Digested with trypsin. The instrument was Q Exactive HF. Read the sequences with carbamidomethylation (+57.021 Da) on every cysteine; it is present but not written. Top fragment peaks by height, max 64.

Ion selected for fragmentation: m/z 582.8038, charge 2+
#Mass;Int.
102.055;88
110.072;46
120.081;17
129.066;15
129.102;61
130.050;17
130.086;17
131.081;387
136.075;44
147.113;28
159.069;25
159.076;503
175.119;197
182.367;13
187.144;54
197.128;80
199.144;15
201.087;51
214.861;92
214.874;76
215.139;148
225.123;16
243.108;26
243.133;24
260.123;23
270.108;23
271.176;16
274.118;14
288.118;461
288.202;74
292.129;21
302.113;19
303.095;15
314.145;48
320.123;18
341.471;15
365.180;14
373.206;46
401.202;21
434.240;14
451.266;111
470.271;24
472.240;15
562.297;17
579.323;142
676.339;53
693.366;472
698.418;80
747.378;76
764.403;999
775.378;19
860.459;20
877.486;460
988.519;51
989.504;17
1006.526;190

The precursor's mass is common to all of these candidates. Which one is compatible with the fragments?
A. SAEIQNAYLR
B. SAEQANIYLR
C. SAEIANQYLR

Answer: C

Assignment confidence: firm, 99%
Labelled peaks:
102.055: immonium E
131.081: a2
136.075: immonium Y
159.076: b2
175.119: y1
201.087: internal AE
215.139: internal EI-CO
225.123: internal EI-H2O
243.108: internal NQ
243.133: internal EI
260.123: a3
270.108: b3-H2O
271.176: y2-NH3
288.118: b3
288.202: y2
292.129: internal QY
314.145: internal ANQ
373.206: a4
401.202: b4
434.240: y3-NH3
451.266: y3
472.240: b5
562.297: y4-NH3
579.323: y4
676.339: y5-NH3
693.366: y5
747.378: y6-NH3
764.403: y6
860.459: y7-NH3
877.486: y7
988.519: y8-H2O
989.504: y8-NH3
1006.526: y8